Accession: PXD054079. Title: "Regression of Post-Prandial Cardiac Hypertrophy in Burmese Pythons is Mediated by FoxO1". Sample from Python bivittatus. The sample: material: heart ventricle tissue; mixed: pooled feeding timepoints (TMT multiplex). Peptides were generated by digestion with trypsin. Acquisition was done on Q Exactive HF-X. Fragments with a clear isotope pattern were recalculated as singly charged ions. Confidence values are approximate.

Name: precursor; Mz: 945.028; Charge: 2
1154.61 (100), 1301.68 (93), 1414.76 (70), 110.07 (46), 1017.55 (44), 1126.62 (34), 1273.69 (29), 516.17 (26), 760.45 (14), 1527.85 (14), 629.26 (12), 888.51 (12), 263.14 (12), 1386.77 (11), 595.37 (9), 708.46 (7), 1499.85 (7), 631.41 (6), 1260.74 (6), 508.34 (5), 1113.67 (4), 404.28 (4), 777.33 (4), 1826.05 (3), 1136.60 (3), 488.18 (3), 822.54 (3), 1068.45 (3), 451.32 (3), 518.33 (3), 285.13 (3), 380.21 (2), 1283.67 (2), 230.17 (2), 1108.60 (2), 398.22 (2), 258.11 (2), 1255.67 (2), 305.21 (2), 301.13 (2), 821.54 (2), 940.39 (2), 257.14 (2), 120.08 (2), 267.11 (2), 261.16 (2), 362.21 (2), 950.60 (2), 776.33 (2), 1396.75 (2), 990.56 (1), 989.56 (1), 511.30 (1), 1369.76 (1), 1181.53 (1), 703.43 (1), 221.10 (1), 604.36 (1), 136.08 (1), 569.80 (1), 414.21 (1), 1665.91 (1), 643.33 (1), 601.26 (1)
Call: [+304.2071]-VNLEQEHFLIVPF [99%]
PTMs: a TMTpro tag on the N-terminus; Formula: C84[13C]7H138N18[15N]2O23; Explained intensity: 82%; Cleavages seen: 11 of 12; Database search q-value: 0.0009; From protein: Alpha-adducin (ADD1, A0A9F2R4E5); Protein positions: 172-184; Protein's organism: Python bivittatus; Peptide ends: one end was not made by the enzyme; Residues whose order the peaks leave open: P12-F13
Fragment matches: [(110.07, "imm(H)"), (120.08, "imm(F)"), (257.14, "int. HF-CO"), (258.11, "int. EQ"), (261.16, "int. FL"), (263.14, "y2"), (267.11, "int. EH"), (285.13, "int. HF"), (305.21, "intact tag"), (362.21, "y3"), (398.22, "int. HFL"), (404.28, "b1"), (511.30, "int. HFLI"), (518.33, "b2"), (631.41, "b3"), (760.45, "b4"), (888.51, "b5"), (989.56, "a6"), (990.56, "a6+i"), (1017.55, "b6"), (1126.62, "a7"), (1136.60, "b7-H2O"), (1154.61, "b7"), (1273.69, "a8"), (1283.67, "b8-H2O"), (1301.68, "b8"), (1386.77, "a9"), (1396.75, "b9-H2O"), (1414.76, "b9"), (1499.85, "a10"), (1527.85, "b10")]